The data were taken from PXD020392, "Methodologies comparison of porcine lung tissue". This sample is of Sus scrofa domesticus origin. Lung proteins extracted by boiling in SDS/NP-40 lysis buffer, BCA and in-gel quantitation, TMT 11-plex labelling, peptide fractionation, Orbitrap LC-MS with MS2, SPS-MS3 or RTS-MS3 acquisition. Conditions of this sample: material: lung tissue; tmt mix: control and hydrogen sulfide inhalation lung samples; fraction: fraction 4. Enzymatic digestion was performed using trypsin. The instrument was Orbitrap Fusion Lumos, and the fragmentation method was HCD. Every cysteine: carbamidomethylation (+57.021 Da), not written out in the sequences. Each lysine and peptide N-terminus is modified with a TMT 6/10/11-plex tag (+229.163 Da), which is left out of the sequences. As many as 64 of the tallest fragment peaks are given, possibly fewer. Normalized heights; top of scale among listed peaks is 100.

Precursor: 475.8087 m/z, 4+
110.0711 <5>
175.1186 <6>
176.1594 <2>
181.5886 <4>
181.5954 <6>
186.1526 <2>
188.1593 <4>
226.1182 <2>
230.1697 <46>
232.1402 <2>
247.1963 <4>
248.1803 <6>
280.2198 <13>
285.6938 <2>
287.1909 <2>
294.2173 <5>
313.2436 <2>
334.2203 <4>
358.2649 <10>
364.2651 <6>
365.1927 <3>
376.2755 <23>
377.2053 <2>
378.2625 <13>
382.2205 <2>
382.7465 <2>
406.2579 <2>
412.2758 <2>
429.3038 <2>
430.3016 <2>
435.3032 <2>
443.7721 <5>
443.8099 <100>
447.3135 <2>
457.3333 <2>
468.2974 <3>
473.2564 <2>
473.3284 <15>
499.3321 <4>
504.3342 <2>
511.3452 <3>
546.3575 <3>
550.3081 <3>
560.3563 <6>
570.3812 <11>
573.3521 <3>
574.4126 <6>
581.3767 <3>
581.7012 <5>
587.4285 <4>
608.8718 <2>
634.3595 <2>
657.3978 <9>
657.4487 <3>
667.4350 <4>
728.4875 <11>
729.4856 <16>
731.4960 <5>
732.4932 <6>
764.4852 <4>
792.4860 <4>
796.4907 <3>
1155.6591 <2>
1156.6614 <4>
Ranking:
  KPAPQRPPPPK [99%]
Formula: C80[13C]12H153N20[15N]3O19
Mass error: +1.6 ppm
Matched intensity: 38%
Order taken from the database: P4-R6
Ion assignments: 376.2755: y1 +K, 473.3284: y2 +P, 570.3812: y3 +P, 285.6938: y3^2, 667.4350: y4 +P, 334.2203: y4^2, 764.4852: y5 +P, 382.7465: y5^2, 573.3521: y8^2 +PQR, 608.8718: y9^2 +A, 657.3978: y10^2 +P, 587.4285: b1 +K, 294.2173: b1^2, 378.2625: b3^2 +PA, 358.2649: y1-H2O, 560.3563: b6-NH3^2, 382.2205: int PQR, 550.3081: int PAPQR, 230.1697: intact tag